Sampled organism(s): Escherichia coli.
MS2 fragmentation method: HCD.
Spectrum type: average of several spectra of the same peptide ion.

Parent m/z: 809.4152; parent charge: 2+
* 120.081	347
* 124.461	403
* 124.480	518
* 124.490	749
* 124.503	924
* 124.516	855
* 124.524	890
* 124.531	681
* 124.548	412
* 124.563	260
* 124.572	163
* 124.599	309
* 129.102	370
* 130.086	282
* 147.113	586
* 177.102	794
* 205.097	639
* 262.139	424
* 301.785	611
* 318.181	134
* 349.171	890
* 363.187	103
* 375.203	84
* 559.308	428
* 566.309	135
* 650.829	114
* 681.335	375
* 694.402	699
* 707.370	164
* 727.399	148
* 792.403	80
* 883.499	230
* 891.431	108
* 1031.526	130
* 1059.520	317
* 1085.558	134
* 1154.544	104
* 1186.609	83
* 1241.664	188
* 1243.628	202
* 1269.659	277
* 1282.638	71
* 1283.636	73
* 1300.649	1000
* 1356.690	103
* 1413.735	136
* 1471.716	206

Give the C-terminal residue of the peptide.
The residue is lysine (K).

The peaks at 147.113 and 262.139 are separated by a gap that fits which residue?
A gap of 115.026 fits aspartate (D), residue mass 115.027.

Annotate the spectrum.
y1	147.11
y2	262.14
y3	349.17
y5	559.31
y7	727.40
y8	883.50
y10	1085.56
y11	1186.61
y12	1243.63
y13	1300.65
y13(2+)	650.83
y14	1413.74
y14(2+)	707.37
b2	205.10
b3	318.18
b4	375.20
b9	891.43
b11	1059.52
b13	1269.66
b14	1356.69
b15	1471.72
y1-H2O	129.10
y1-NH3	130.09
y13-H2O	1282.64
a2	177.10
a11	1031.53
a13	1241.66
immonium F	120.08
y13-H2O M+1	1283.64

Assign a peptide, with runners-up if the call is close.
GFIGGTSDRPAPISDK
How sure: 99%
Other candidates: none

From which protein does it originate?
Transcription termination/antitermination protein NusG (nusG, P0AFG0), residues 91 to 106.

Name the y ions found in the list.
y1, y2, y3, y5, y7, y8, y10, y11, y12, y13 and y14.

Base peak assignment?
Peak m/z 1300.649 -> y13: the last 13 residues (GGTSDRPAPISDK), charge 1+.

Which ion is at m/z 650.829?
Peak m/z 650.829 -> y13(2+): the last 13 residues (GGTSDRPAPISDK), charge 2+.